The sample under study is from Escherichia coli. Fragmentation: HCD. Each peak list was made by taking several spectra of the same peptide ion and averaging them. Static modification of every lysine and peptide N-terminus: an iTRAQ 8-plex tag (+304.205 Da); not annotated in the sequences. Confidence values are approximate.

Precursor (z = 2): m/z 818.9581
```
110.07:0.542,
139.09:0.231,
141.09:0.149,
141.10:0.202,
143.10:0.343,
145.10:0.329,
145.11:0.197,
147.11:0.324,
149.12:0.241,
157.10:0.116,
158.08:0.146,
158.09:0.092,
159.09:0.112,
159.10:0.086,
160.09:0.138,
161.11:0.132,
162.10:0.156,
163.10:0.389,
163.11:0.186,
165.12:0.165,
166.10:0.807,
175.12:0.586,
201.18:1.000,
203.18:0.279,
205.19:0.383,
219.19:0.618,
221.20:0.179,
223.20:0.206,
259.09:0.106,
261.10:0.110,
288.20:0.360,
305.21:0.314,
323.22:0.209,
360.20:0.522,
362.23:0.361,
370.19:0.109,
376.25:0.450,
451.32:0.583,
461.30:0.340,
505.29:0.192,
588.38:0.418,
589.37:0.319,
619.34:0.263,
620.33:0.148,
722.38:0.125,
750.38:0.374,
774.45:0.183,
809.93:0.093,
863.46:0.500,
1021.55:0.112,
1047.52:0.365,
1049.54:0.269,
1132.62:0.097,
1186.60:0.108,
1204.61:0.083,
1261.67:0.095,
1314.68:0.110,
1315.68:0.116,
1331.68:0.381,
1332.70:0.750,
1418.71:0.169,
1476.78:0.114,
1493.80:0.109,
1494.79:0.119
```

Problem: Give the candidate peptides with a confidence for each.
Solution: AENMLWHK (prob. 99%)

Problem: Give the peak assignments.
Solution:
- y1, 451.32
- y2, 588.38
- y3, 774.45
- y6, 1132.62
- y7, 1261.67
- b1, 376.25
- b2, 505.29
- b3, 619.34
- b4, 750.38
- b5, 863.46
- b6, 1049.54
- b7, 1186.60
- a4, 722.38
- a6, 1021.55
- Imm-H, 110.07
- Imm-W, 159.09
- intact tag, 305.21
- b3 isotope, 620.33